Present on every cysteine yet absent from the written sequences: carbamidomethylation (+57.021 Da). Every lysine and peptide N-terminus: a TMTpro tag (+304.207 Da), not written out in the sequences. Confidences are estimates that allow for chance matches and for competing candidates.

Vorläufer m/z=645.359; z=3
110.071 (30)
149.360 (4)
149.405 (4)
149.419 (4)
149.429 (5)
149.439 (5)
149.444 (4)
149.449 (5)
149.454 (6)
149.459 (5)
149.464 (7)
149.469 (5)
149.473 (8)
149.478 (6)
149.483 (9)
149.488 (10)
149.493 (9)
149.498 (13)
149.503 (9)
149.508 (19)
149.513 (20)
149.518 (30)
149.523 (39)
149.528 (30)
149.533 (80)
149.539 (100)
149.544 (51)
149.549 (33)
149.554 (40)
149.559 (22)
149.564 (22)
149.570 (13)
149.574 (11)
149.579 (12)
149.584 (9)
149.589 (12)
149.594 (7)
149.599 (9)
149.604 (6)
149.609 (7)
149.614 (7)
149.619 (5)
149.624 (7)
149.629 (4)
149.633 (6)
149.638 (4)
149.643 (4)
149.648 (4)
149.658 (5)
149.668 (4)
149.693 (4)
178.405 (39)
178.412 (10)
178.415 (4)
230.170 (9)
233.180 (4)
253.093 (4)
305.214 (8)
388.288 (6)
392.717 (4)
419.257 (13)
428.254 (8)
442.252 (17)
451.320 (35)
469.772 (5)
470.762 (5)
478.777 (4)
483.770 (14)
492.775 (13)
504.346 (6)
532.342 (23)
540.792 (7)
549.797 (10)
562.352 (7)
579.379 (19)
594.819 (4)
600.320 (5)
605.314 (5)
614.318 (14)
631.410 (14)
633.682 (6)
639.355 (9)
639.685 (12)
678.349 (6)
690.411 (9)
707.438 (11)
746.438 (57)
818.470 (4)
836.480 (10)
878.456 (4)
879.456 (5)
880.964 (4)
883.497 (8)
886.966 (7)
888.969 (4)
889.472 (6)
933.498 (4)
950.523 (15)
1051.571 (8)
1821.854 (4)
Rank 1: NIVDHTNEQQK 0.99
Mods: only the fixed ones | Formula: C70[13C]14H138N20[15N]4O27 | Calculated monoisotopic mass: 1933.0514 Da | Matched intensity: 30% | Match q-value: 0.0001 | Taxon: Homo sapiens | Measured neutral mass: 1933.055 Da
Assignments: 451.320 is y1, 579.379 is y2, 707.438 is y3, 836.480 is y4, 950.523 is y5, 1051.571 is y6, 594.819 is y7++, 419.257 is b1, 532.342 is b2, 631.410 is b3, 746.438 is b4, 883.497 is b5, 442.252 is b5++, 492.775 is b6++, 549.797 is b7++, 614.318 is b8++, 678.349 is b9++, 562.352 is y2-NH3, 690.411 is y3-NH3, 818.470 is y4-H2O, 933.498 is y5-NH3, 483.770 is b6-H2O++, 540.792 is b7-H2O++, 605.314 is b8-H2O++, 504.346 is a2, 639.355 is p-H2O+++, 639.685 is p-NH3+++, 110.071 is immonium H, 305.214 is whole tag

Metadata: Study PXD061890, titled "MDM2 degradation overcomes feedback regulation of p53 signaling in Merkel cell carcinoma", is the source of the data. The sample derives from Homo sapiens. Digestion protease: trypsin. Instrument used: Orbitrap Fusion Lumos. Fragmentation used: HCD.